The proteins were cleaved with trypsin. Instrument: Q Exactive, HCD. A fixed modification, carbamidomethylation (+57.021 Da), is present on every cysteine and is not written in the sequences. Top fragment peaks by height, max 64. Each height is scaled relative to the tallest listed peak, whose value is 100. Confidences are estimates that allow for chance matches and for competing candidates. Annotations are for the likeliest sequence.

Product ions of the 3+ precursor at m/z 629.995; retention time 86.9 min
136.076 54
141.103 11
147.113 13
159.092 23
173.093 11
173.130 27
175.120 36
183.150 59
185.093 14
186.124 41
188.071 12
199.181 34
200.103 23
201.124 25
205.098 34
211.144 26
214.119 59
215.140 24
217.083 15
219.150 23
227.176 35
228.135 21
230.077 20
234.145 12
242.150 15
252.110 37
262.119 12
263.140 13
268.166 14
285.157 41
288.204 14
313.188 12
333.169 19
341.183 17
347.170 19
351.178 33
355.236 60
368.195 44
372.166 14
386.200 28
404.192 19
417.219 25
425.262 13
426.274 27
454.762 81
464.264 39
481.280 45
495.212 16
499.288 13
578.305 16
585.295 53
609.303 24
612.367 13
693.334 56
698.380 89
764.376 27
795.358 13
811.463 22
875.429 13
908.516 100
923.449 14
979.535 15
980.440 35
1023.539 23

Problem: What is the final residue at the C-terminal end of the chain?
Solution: Arginine [R].

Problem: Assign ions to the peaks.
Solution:
- 908.516: y7
- 698.380: y5
- 454.762: y7++
- 693.334: b6
- 585.295: y4
- 464.264: b4
- 252.110: b2
- 175.120: y1
- 980.440: b9
- 351.178: b3
- 764.376: b7
- 1023.539: y8
- 811.463: y6
- 333.169: b3-H2O
- 347.170: b6++
- 341.183: y5-NH3++
- 578.305: b5
- 288.204: y2
- 425.262: y3

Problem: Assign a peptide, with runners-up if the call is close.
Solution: HNVLNDATDPILCHIR [99%]

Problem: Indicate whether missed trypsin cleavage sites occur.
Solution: There are none.